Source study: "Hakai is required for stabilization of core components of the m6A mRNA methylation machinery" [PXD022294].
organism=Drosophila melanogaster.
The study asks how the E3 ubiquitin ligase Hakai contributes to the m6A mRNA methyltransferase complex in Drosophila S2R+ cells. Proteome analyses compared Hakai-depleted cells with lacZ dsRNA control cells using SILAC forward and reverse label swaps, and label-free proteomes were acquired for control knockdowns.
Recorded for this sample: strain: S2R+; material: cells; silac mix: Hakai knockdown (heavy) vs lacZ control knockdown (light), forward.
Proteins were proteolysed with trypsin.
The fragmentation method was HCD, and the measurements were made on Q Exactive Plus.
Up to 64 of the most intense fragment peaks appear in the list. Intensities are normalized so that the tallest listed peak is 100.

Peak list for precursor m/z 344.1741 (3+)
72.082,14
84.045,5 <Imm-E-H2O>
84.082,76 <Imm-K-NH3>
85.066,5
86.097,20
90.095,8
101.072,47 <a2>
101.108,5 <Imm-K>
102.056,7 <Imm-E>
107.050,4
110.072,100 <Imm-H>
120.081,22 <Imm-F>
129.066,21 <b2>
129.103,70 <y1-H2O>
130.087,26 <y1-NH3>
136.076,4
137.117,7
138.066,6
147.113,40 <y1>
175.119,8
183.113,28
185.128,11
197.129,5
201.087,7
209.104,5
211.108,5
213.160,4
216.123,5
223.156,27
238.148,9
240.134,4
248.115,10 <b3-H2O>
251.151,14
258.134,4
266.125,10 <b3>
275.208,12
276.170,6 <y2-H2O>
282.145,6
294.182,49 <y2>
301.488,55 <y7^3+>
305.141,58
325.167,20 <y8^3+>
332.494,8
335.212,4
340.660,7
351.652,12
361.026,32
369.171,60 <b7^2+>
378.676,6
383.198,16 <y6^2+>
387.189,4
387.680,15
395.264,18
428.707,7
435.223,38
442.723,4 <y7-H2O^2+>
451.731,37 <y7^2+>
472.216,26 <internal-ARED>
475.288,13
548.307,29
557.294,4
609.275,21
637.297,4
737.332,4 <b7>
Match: GAHAREDFK, 99%
PTMs: none
Chemical formula: C44H67N15O14
Precursor error: +1.2 ppm
Share of listed intensity explained: 59%
Bonds covered: 5 of 8
From protein: Succinate dehydrogenase [ubiquinone] flavoprotein subunit, mitochondrial (SdhA, Q94523)
Order not shown by the fragments: A4-D7